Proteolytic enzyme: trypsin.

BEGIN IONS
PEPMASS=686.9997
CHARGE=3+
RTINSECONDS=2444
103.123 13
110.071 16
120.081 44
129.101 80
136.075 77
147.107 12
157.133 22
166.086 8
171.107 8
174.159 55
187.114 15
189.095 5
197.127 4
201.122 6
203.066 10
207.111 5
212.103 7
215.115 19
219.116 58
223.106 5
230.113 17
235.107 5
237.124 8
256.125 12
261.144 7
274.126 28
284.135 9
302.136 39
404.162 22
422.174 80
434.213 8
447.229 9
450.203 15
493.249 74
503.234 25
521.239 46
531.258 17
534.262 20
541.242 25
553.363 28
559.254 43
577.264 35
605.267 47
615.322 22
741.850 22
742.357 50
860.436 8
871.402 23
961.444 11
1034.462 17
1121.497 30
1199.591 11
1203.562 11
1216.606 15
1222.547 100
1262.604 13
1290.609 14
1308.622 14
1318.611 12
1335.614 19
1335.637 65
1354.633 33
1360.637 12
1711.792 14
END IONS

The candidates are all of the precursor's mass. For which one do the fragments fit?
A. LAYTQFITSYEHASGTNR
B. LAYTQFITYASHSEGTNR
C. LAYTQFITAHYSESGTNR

Choose A, LAYTQFITSYEHASGTNR. The b and y ion matches total 10 for A, 7 for B and 7 for C.

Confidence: very strong
Fragment matches: immonium H = 110.071, immonium F = 120.081, immonium Y = 136.075, a2 = 157.133, y4-H2O++ = 215.115, y4 = 447.229, y5 = 534.262, y13++ = 741.850, y7 = 742.357, y8 = 871.402, y9 = 1034.462, y10 = 1121.497, y11 = 1222.547, y12-NH3 = 1318.611, y12 = 1335.637, y15 = 1711.792